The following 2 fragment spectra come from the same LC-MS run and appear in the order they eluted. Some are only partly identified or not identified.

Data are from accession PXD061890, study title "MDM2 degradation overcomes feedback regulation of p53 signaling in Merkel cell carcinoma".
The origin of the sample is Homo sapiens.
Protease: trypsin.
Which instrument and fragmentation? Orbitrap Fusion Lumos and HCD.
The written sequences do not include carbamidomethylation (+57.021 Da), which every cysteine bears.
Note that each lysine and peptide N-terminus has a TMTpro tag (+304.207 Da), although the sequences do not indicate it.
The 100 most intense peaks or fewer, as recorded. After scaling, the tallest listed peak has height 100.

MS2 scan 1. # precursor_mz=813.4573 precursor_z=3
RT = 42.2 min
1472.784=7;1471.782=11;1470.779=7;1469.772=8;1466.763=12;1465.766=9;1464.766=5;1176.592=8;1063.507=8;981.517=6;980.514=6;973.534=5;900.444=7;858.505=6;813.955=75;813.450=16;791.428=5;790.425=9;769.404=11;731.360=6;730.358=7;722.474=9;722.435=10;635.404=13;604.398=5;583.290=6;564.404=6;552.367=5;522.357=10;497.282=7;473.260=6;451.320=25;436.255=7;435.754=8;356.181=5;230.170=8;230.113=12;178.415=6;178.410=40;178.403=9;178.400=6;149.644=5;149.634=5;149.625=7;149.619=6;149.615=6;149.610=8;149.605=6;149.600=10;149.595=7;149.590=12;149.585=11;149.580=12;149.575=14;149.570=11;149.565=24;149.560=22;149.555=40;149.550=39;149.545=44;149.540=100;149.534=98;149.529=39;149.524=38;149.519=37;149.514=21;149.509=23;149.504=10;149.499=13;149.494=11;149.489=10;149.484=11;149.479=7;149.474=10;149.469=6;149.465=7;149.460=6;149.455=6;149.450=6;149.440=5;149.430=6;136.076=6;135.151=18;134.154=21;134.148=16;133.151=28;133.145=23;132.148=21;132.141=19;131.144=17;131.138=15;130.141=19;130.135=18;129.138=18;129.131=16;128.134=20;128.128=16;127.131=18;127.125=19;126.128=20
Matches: not identified

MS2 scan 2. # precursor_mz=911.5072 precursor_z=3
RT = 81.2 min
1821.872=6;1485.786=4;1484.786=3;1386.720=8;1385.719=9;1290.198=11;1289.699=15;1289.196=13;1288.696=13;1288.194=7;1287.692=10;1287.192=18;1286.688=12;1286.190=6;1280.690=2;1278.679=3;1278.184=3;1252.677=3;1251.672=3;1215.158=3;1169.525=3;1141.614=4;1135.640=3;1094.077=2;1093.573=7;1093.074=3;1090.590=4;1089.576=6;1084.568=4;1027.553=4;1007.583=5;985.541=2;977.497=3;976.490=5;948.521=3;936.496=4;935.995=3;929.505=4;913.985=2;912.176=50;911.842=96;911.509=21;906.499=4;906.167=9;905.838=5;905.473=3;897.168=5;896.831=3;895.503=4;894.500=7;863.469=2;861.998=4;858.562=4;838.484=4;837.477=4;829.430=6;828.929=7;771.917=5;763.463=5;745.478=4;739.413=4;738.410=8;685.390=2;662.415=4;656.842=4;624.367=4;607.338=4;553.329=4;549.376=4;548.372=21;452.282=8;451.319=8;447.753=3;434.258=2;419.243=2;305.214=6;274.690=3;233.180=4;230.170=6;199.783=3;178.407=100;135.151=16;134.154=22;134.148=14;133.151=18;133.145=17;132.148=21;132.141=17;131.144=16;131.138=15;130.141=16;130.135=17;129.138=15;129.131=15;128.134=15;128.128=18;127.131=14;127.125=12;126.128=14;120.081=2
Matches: unknown